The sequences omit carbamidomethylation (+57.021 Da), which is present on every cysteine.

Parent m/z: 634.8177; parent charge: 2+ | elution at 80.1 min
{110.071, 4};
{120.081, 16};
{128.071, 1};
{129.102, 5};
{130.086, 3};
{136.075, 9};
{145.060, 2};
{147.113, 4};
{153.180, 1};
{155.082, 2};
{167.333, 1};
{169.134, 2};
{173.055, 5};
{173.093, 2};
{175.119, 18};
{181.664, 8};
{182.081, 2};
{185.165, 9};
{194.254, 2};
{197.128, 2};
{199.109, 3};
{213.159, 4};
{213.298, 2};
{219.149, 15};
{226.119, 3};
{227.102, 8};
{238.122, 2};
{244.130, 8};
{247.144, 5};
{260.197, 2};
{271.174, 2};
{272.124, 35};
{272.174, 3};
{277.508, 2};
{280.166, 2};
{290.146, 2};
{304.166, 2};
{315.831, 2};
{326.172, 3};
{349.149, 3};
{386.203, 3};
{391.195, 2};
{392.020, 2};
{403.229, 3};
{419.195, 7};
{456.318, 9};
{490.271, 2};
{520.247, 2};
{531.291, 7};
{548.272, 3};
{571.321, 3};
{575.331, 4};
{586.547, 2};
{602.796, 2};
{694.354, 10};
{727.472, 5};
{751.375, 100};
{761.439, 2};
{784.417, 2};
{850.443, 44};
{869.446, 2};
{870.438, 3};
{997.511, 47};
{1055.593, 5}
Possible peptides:
1. DGVFVGYQLDR: 99%
Modified residues: none; Calculated mass: 1267.6197 Da; Error: +0.9 ppm; Source protein: Conserved protein (Rv2315c, P71897); Location: 339-349; Protein's organism: Mycobacterium tuberculosis; Observed mass: 1267.621 Da
Assigned peaks:
immonium F 120.081
immonium Y 136.075
a2 145.060
b2 173.055
y1 175.119
int. VF-CO 219.149
a3 244.130
int. VF 247.144
b3 272.124
y2 290.146
int. GVF 304.166
int. GYQ 349.149
y3-NH3 386.203
a4 391.195
y3 403.229
b4 419.195
y4 531.291
y5 694.354
y6 751.375
y7 850.443
y8 997.511

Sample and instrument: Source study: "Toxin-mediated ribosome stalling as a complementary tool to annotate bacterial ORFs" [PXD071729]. The sample derives from Mycobacterium tuberculosis H37Rv. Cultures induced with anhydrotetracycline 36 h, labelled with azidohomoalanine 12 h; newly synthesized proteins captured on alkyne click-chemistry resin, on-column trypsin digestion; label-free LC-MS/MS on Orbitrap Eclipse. Protein digestion was performed with trypsin. The instrument in this experiment was Orbitrap Eclipse.